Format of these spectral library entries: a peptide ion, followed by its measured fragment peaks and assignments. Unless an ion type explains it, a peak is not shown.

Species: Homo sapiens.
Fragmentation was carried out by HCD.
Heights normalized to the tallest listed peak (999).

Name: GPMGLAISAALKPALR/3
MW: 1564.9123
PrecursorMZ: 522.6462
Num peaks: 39
127.087 697 a(2)
143.119 80 int. GL-28
155.082 836 b(2)
157.134 132 int. LA-28
171.114 144 int. GL
175.120 174 y(1)
185.129 89 int. LA
189.070 56 int. MG
242.151 308 int. GLA
254.150 57 int. AIS-18
258.128 58 a(3)
268.112 91 b(3)-18
272.162 47 int. AIS
286.122 107 b(3)
302.154 148 int. MGL
343.145 105 b(4)
343.200 78 int. AISA
355.234 48 int. GLAI
373.192 153 int. MGLA
384.759 59 y(7)(2+)
420.277 94 y(8)(2+)
428.235 114 a(5)
439.268 49 y(4)-17
456.231 67 b(5)
456.294 859 y(4)
463.794 441 y(9)(2+)
503.638 145 y(15)(3+)
520.337 333 y(10)(2+)
555.856 554 y(11)(2+)
584.393 388 y(5)
612.398 168 y(12)(2+)
640.908 835 y(13)(2+)
697.475 340 y(6)
706.428 450 y(14)(2+)
768.511 453 y(7)
839.547 331 y(8)
926.581 999 y(9)
1039.667 238 y(10)
1110.703 101 y(11)
Conf.: very strong

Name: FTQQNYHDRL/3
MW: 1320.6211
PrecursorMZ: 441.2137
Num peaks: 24
101.071 72 imm(Q)
110.071 484 imm(H)
120.081 999 imm(F)
136.075 190 imm(Y)
212.102 33 int. TQ-18
221.127 149 a(2)
230.112 66 int. TQ
249.123 44 b(2)
288.202 74 y(2)
343.171 52 y(5)-18(2+)
403.229 90 y(3)
409.201 30 y(6)(2+)
464.223 45 y(7)-18(2+)
464.717 81 y(7)-17(2+)
528.250 150 y(8)-18(2+)
528.747 205 y(8)-17(2+)
537.262 38 y(8)(2+)
540.289 153 y(4)
579.274 34 y(9)-17(2+)
587.781 102 y(9)(2+)
703.349 62 y(5)
817.389 125 y(6)
928.427 35 y(7)-17
945.451 95 y(7)
Conf.: very strong

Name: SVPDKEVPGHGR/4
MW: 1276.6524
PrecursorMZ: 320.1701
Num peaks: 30
110.072 81 imm(H)
158.092 20 y(1)-17
159.113 999 a(2)
175.119 54 y(1)
185.105 138 y(3)(2+)
187.108 109 b(2)
195.088 25 int. GH
213.087 61 int. PD
232.141 129 y(2)
244.128 68 int. DK
262.141 399 y(5)(2+)
332.172 19 y(9)(3+)
339.205 16 int. KEV-18
341.183 22 int. PDK
352.173 16 y(3)-17
355.161 30 int. DKE-18
357.215 28 int. KEV
364.525 271 y(10)(3+)
369.200 125 y(3)
373.172 99 int. DKE
426.222 369 y(4)
440.241 34 y(8)(2+)
470.225 135 int. PDKE
472.239 49 int. DKEV
497.758 57 y(9)(2+)
506.249 66 y(5)-17
523.274 746 y(5)
569.295 78 int. PDKEV
622.342 91 y(6)
751.379 143 y(7)
Conf.: very strong